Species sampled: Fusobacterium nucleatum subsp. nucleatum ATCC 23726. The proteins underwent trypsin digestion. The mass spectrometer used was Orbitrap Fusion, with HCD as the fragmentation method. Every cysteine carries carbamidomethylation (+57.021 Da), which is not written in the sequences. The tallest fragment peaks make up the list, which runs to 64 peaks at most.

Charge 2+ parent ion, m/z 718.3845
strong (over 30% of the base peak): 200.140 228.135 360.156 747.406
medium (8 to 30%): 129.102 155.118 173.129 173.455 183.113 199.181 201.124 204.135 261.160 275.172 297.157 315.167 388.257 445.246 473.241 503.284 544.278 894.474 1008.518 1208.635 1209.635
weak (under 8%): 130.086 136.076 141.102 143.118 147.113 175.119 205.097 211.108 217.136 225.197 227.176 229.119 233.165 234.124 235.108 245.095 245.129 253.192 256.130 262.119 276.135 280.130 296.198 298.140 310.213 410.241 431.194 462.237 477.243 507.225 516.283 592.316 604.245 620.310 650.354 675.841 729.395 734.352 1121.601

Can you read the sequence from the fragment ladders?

The precursor at m/z 718.3845 with charge 2+ has a neutral mass of 1434.754 Da.

y series (read from the C-terminus; start 19.018, water plus a proton):
y1 147.113: +128.095 = K
y2 204.135: +57.022 = G
y3 275.172: +71.037 = A
y4 388.257: +113.085 = L/I
y5 503.284: +115.027 = D
y6 650.354: +147.070 = F
y7 747.406: +97.052 = P
y8 894.474: +147.068 = F
y9 1008.518: +114.044 = N
y10 1121.601: +113.083 = L/I
y11 1208.635: +87.034 = S
What remains between the final y ion and the whole peptide (MH+)? 227.13 = a gap that may be A + R, or L/I + N, or Q + V (this step gives no order)

Series: b; read from: N-terminus; start: a proton (1.007):
b2 228.135: +227.128 = a gap that may be A + R, or L/I + N, or Q + V (this step gives no order)
b3 315.167: +87.032 = S

Partial sequence: [gap 227.128]SLNFPFDLAGK. L = Leu or Ile.

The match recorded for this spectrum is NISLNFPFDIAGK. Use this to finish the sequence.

227.128: NI, 227.127 by calculation
The whole peptide comes to 1434.751 Da, against 1434.754 measured.

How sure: 0.99
Annotation:
147.11	y_1
204.14	y_2
275.17	y_3
388.26	y_4
503.28	y_5
650.35	y_6
747.41	y_7
894.47	y_8
1008.52	y_9
1121.60	y_10
1208.64	y_11
228.14	b_2
315.17	b_3
129.10	y_1-H2O
130.09	y_1-NH3
729.40	y_7-H2O
211.11	b_2-NH3
297.16	b_3-H2O
298.14	b_3-NH3
410.24	b_4-H2O
200.14	a_2
173.13	internal IS-CO
183.11	internal IS-H2O
201.12	internal IS
217.14	internal FP-CO
229.12	internal DI
234.12	internal NF-CO
245.13	internal FP
262.12	internal NF
360.16	internal PFD
462.24	internal SLNF
473.24	internal PFDI
507.23	internal FPFD
544.28	internal PFDIA
1209.64	y_11 13C